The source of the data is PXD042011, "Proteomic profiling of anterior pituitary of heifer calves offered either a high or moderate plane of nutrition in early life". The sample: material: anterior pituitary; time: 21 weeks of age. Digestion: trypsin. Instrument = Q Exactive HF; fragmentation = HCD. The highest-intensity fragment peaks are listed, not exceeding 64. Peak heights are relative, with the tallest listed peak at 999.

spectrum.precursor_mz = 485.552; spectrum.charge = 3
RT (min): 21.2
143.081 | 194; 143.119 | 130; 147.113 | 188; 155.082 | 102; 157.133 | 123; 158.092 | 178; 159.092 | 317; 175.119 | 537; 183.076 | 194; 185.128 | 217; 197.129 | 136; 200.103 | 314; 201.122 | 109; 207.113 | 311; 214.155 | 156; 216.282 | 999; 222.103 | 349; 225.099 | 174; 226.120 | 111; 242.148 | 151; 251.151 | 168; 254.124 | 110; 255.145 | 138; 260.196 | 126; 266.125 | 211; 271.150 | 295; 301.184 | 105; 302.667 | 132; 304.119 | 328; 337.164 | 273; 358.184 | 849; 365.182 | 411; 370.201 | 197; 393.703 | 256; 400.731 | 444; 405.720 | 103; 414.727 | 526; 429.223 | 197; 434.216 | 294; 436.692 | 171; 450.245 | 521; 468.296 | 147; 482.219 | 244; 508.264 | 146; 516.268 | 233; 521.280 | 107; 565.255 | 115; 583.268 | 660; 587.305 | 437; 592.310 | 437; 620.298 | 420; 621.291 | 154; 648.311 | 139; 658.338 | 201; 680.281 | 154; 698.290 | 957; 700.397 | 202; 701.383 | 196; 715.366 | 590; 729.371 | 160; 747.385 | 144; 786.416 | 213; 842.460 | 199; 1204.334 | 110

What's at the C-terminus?
Arginine, written R.

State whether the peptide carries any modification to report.
Yes: carbamidomethylation on C8.

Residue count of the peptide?
It contains 10 residues.

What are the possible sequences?
NRYWHDTC[Carbamidomethyl]FR
Est. probability: 0.99
Alternative assignments: n/a

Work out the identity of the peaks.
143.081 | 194 none; 143.119 | 130 none; 147.113 | 188 none; 155.082 | 102 none; 157.133 | 123 none; 158.092 | 178 y1-NH3; 159.092 | 317 W immonium; 175.119 | 537 y1; 183.076 | 194 none; 185.128 | 217 none; 197.129 | 136 none; 200.103 | 314 none; 201.122 | 109 none; 207.113 | 311 none; 214.155 | 156 none; 216.282 | 999 none; 222.103 | 349 none; 225.099 | 174 none; 226.120 | 111 none; 242.148 | 151 none; 251.151 | 168 none; 254.124 | 110 b2-NH3; 255.145 | 138 none; 260.196 | 126 none; 266.125 | 211 none; 271.150 | 295 b2; 301.184 | 105 none; 302.667 | 132 none; 304.119 | 328 none; 337.164 | 273 none; 358.184 | 849 none; 365.182 | 411 none; 370.201 | 197 none; 393.703 | 256 none; 400.731 | 444 none; 405.720 | 103 none; 414.727 | 526 none; 429.223 | 197 none; 434.216 | 294 b3; 436.692 | 171 b6++; 450.245 | 521 none; 468.296 | 147 none; 482.219 | 244 y3; 508.264 | 146 none; 516.268 | 233 none; 521.280 | 107 none; 565.255 | 115 y4-H2O; 583.268 | 660 y4; 587.305 | 437 none; 592.310 | 437 none; 620.298 | 420 b4; 621.291 | 154 none; 648.311 | 139 none; 658.338 | 201 none; 680.281 | 154 y5-H2O; 698.290 | 957 y5; 700.397 | 202 none; 701.383 | 196 none; 715.366 | 590 none; 729.371 | 160 none; 747.385 | 144 none; 786.416 | 213 none; 842.460 | 199 none; 1204.334 | 110 none

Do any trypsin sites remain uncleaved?
1 left uncut: after R2.

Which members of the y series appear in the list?
y1, y3, y4 and y5.

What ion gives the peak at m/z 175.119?
Assignment for m/z 175.119: y1, i.e. the last residue (R), charge 1+.